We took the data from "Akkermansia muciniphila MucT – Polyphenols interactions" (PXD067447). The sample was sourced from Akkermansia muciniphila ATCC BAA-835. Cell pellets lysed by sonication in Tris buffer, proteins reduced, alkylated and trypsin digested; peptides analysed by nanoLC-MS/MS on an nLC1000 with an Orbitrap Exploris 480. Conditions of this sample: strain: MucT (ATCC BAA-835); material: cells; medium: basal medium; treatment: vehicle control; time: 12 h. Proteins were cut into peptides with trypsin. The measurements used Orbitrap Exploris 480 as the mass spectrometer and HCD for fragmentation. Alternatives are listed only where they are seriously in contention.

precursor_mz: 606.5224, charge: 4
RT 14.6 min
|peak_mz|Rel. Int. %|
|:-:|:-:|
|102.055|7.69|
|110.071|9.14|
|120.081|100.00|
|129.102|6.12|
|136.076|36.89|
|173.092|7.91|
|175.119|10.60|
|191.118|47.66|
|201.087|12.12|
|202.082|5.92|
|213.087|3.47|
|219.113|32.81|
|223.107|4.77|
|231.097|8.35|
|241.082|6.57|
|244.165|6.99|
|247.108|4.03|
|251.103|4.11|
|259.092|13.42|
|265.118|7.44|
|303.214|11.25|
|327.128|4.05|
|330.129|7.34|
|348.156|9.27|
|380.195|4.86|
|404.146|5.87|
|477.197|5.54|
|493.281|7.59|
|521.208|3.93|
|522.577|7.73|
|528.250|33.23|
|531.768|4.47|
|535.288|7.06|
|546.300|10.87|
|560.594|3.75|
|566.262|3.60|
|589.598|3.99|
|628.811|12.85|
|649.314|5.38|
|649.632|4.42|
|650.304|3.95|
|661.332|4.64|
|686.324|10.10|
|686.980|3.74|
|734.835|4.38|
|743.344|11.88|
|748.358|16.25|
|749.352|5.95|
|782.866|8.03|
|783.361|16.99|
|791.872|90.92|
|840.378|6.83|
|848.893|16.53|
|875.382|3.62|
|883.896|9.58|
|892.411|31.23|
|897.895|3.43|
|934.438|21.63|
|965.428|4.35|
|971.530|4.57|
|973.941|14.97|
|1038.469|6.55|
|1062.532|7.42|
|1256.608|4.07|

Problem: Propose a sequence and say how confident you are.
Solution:
* FAEEYSNPNDGHKWSDNEKR (confidence 0.99)

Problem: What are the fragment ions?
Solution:
102.06: imm(E)
110.07: imm(H)
120.08: imm(F)
136.08: imm(Y)
173.09: int. AE-CO
175.12: y1+
191.12: a2+
201.09: int. AE
202.08: int. SN
219.11: b2+
223.11: int. YS-CO
231.10: int. EE-CO
241.08: int. EE-H2O
251.10: int. YS
259.09: int. EE
303.21: y2+
327.13: int. PND
330.13: int. AEE
348.16: b3+
477.20: b4+
521.21: int. PNDGH
528.25: y13+++
531.77: y8++
546.30: y4+
566.26: y14+++
628.81: y10++
649.63: y16+++
661.33: y5+
686.32: y11++
734.84: y12-NH3++
743.34: y12++
748.36: y6+
782.87: y13-H2O++
783.36: y13-NH3++
791.87: y13++
840.38: y14-NH3++
848.89: y14++
883.90: y15-NH3++
892.41: y15++
934.44: y7+
965.43: y16-NH3++
973.94: y16++
1038.47: y17++
1062.53: y8+
1256.61: y10+